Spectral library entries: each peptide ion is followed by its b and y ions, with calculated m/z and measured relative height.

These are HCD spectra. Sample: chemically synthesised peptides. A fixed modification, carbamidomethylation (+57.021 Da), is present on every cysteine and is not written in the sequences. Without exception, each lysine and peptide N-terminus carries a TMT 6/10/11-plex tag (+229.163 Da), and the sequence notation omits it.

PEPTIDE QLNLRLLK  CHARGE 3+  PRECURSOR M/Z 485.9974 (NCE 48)
(358.229,100) "b1"
(376.276,73) "y1"
(379.776,1) "y4(2+)"
(427.774,17) "b5(2+)"
(436.318,2) "y5(2+)"
(471.313,49) "b2"
(484.316,4) "b6(2+)"
(489.360,51) "y2"
(493.340,4) "y6(2+)"
(540.858,1) "b7(2+)"
(585.356,62) "b3"
(602.444,27) "y3"
(698.440,18) "b4"

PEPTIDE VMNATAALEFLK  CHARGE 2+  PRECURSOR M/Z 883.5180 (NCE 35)
(329.239,100) "b1"
(376.276,100) "y1"
(460.279,50) "b2"
(489.360,45) "y2"
(574.322,56) "b3"
(636.428,69) "y3"
(645.359,49) "b4"
(719.402,2) "y11(2+)"
(746.407,51) "b5"
(765.471,43) "y4"
(817.444,52) "b6"
(878.555,37) "y5"
(888.481,75) "b7"
(949.592,47) "y6"
(1001.565,46) "b8"
(1020.629,37) "y7"
(1121.677,39) "y8"
(1130.608,63) "b9"
(1192.714,23) "y9"
(1277.676,35) "b10"
(1306.757,32) "y10"
(1390.760,23) "b11"
(1437.797,50) "y11"

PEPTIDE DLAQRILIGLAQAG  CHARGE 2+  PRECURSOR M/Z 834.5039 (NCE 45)
(147.076,7) "y2"
(345.197,100) "b1"
(458.281,49) "b2"
(506.319,26) "y10(2+)"
(520.327,35) "b7(2+)"
(529.318,80) "b3"
(576.869,12) "b8(2+)"
(605.379,54) "b9(2+)"
(605.867,19) "y12(2+)"
(657.377,40) "b4"
(661.922,22) "b10(2+)"
(697.440,8) "b11(2+)"
(813.478,12) "b5"
(926.562,4) "b6"
(1011.631,8) "y10"
(1039.646,7) "b7"
(1152.730,5) "b8"
(1209.752,14) "b9"
(1210.727,10) "y12"
(1323.811,19) "y13"

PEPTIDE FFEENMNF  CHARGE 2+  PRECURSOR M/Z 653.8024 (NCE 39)
(166.086,16) "y1"
(280.129,11) "y2"
(377.239,37) "b1"
(524.307,43) "b2"
(653.350,64) "b3"
(782.392,71) "b4"
(896.435,100) "b5"
(1027.476,9) "b6"
(1141.519,2) "b7"

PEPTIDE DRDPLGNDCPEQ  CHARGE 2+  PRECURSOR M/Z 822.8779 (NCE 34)
(147.076,17) "y1"
(276.119,4) "y2"
(345.197,16) "b1"
(373.172,32) "y3"
(442.245,3) "b6(2+)"
(499.267,10) "b7(2+)"
(501.298,8) "b2"
(533.202,8) "y4"
(556.780,100) "b8(2+)"
(616.325,35) "b3"
(636.796,22) "b9(2+)"
(685.322,6) "b10(2+)"
(713.378,1) "b4"
(749.843,20) "b11(2+)"
(819.294,1) "y7"
(826.462,4) "b5"
(883.484,3) "b6"
(997.526,4) "b7"
(1029.431,4) "y9"
(1112.553,26) "b8"
(1272.584,4) "b9"
(1300.559,4) "y11"
(1498.679,2) "b11"

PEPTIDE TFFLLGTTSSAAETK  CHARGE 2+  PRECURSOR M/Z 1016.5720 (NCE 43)
(331.218,63) "b1"
(376.276,35) "y1"
(477.323,40) "y2"
(478.286,79) "b2"
(606.366,16) "y3"
(625.355,100) "b3"
(677.403,15) "y4"
(738.439,53) "b4"
(748.440,8) "y5"
(835.472,6) "y6"
(851.523,19) "b5"
(908.544,11) "b6"
(922.504,7) "y7"
(1009.592,4) "b7"
(1023.552,4) "y8"
(1124.600,3) "y9"
(1181.621,9) "y10"
(1197.672,1) "b9"
(1294.705,4) "y11"
(1407.789,2) "y12"
(1426.778,1) "b12"

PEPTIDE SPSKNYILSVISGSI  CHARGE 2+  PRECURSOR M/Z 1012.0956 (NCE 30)
(317.202,25) "b1"
(363.187,9) "y4"
(476.271,9) "y5"
(624.871,47) "b7(2+)"
(662.372,6) "y7"
(681.413,52) "b8(2+)"
(724.929,99) "b9(2+)"
(774.464,89) "b10(2+)"
(775.456,33) "y8"
(831.006,100) "b11(2+)"
(874.522,50) "b12(2+)"
(903.032,8) "b13(2+)"
(946.548,29) "b14(2+)"
(1248.735,9) "b7"
(1361.819,8) "b8"

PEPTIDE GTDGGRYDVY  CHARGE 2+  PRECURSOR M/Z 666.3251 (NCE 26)
(182.081,2) "y1"
(281.150,1) "y2"
(287.192,2) "b1"
(387.209,6) "b6(2+)"
(468.740,2) "b7(2+)"
(503.266,32) "b3"
(526.254,100) "b8(2+)"
(575.788,24) "b9(2+)"
(617.309,2) "b5"
(829.384,36) "y7"
(944.411,2) "y8"
(1045.458,2) "y9"